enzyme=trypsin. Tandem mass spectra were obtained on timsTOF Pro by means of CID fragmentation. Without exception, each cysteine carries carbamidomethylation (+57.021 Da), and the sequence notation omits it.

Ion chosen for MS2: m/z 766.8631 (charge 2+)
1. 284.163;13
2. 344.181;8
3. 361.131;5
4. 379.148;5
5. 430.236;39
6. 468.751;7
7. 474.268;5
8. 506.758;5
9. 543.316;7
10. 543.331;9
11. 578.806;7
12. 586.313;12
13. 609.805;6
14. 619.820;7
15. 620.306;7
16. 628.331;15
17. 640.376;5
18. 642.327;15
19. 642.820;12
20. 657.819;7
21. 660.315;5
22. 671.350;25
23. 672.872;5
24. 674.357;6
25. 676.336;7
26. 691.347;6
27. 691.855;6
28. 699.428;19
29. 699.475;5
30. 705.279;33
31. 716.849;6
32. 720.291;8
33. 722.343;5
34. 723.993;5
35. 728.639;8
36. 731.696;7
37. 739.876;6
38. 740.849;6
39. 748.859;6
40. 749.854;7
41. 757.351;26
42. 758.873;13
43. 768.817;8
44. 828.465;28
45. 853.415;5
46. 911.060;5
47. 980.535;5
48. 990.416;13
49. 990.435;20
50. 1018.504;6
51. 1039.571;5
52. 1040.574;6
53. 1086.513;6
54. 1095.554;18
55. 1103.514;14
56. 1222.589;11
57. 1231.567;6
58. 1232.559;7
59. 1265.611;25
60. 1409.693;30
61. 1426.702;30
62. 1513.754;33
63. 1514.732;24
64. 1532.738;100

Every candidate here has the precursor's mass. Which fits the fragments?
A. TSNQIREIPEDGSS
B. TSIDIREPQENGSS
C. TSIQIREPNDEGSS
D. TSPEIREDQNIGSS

Candidate C.

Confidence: almost certain, 99%
Ion assignments: 1532.74 prec, 430.24 b4, 705.28 y7, 1409.69 b13-H2O, 828.47 b7, 1265.61 b11-H2O, 699.43 b6, 642.33 b11(2+), 1103.51 y10, 990.42 y9, 284.16 b3-H2O, 543.32 b5, 1231.57 y11, 1040.57 b9+i, 361.13 y4-H2O, 379.15 y4, 1039.57 b9